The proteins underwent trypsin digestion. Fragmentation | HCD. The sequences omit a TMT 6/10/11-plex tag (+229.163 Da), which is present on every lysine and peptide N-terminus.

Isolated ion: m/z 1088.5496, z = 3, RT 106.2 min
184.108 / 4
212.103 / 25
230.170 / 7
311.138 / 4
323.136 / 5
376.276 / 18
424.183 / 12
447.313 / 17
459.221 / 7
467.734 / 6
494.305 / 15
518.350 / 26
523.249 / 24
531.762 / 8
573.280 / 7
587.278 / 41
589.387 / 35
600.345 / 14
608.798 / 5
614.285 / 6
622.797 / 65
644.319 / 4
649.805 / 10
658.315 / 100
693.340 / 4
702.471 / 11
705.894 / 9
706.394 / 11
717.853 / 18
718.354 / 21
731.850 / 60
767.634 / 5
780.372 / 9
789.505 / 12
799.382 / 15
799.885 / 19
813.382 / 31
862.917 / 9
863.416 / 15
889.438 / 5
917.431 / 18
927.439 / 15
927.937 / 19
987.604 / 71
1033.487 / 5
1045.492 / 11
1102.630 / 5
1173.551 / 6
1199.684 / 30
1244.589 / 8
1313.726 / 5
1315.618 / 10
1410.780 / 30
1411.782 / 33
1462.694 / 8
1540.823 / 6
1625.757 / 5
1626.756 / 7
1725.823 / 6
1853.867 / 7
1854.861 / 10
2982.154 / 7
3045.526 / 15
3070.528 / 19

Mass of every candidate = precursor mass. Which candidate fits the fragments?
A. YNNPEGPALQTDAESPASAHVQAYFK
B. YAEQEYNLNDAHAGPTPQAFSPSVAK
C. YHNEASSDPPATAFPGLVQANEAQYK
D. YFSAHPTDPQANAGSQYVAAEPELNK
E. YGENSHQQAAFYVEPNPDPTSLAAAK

E. b and y ions matched: 1 for A, 2 for B, 1 for C, 3 for D and 33 for E.

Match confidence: high
Peak annotations:
* 184.11 = internal-PN-28
* 212.10 = internal-PN
* 230.17 = whole tag
* 311.14 = internal-FY
* 376.28 = y(1)
* 424.18 = internal-PNPD
* 447.31 = y(2)
* 459.22 = b(6)(2+)
* 494.31 = y(8)(2+)
* 518.35 = y(3)
* 523.25 = b(7)(2+)
* 587.28 = b(8)(2+)
* 589.39 = y(4)
* 600.35 = y(10)(2+)
* 614.29 = b(9)-17(2+)
* 622.80 = b(9)(2+)
* 649.81 = b(10)-17(2+)
* 658.32 = b(10)(2+)
* 693.34 = b(4)
* 702.47 = y(5)
* 705.89 = y(12)(2+)
* 706.39 = y(12)(2+)+i
* 731.85 = b(11)(2+)
* 780.37 = b(5)
* 789.51 = y(6)
* 813.38 = b(12)(2+)
* 862.92 = b(13)(2+)
* 863.42 = b(13)(2+)+i
* 889.44 = a(6)
* 917.43 = b(6)
* 927.44 = b(14)(2+)
* 927.94 = b(14)(2+)+i
* 987.60 = y(8)
* 1045.49 = b(7)
* 1102.63 = y(9)
* 1173.55 = b(8)
* 1199.68 = y(10)
* 1244.59 = b(9)
* 1313.73 = y(11)
* 1315.62 = b(10)
* 1410.78 = y(12)
* 1411.78 = y(12)+i
* 1462.69 = b(11)
* 1625.76 = b(12)
* 1626.76 = b(12)+i
* 1853.87 = b(14)
* 1854.86 = b(14)+i